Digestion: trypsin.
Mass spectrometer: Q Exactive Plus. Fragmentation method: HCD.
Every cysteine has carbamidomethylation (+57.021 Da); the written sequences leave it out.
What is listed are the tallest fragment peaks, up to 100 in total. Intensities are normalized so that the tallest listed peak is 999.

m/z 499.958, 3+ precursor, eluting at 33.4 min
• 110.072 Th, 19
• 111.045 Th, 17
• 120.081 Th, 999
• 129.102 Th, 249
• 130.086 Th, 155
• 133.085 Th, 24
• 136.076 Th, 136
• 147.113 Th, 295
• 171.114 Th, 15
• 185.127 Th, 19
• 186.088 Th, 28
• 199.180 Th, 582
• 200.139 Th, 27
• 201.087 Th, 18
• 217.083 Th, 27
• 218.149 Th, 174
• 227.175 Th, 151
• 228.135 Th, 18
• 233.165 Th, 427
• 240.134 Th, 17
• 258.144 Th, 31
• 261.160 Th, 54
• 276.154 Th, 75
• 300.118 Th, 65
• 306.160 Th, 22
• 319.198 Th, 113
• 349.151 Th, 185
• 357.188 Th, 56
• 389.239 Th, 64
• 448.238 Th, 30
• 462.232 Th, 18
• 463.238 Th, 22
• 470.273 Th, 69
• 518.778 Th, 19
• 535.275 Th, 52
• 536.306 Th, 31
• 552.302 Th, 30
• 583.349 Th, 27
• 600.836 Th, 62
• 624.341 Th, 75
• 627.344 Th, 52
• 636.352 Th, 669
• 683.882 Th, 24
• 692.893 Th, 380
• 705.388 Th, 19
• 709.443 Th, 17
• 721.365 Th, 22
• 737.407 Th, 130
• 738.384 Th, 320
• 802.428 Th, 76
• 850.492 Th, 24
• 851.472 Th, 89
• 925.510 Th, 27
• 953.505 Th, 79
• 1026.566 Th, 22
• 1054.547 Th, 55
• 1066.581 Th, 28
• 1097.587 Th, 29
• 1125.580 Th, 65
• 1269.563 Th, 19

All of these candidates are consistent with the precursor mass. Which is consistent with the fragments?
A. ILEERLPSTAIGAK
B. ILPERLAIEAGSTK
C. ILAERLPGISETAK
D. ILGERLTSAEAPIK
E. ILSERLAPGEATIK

(C)
b and y ions that find a matching peak: 5 for A, 5 for B, 13 for C, 4 for D and 5 for E.

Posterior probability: 99%
Marked peaks: 129.102 (y1-H2O), 130.086 (y1-NH3), 147.113 (y1), 171.114 (GI internal), 185.127 (LA internal), 199.180 (a2), 200.139 (y2-H2O), 201.087 (AE internal), 217.083 (SE internal), 218.149 (y2), 227.175 (b2), 240.134 (GIS-H2O internal), 258.144 (GIS internal), 319.198 (y3), 357.188 (AER internal), 448.238 (y4), 470.273 (LAER internal), 535.275 (y5), 536.306 (y10 2+), 583.349 (b5), 600.836 (y11 2+), 627.344 (y12-H2O 2+), 636.352 (y12 2+), 683.882 (y13-H2O 2+), 692.893 (y13 2+), 705.388 (y7), 802.428 (y8)